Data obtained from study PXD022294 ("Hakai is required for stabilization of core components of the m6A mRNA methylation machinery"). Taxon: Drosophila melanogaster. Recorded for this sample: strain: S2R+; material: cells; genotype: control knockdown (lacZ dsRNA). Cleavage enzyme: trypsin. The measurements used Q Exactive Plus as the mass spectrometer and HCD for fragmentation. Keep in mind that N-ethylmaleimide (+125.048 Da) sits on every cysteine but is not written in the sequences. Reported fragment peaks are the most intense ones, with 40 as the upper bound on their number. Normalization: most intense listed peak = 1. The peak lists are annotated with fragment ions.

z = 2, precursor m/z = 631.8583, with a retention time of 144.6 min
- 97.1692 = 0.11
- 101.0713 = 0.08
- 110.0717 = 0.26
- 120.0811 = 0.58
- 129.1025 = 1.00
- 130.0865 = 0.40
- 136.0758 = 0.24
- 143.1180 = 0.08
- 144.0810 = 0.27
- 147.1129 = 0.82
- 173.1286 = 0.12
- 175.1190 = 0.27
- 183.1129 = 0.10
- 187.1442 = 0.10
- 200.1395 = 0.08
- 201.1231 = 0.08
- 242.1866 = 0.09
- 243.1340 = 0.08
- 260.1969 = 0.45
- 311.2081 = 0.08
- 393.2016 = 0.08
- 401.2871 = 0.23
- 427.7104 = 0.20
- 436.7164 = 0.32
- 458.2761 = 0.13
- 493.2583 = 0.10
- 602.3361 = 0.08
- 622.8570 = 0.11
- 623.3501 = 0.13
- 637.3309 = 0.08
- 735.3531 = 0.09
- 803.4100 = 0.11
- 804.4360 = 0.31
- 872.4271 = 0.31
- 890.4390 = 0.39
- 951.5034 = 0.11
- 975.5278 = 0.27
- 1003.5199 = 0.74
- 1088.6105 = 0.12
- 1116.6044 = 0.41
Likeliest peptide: not identified
Measured neutral mass: 1261.702 Da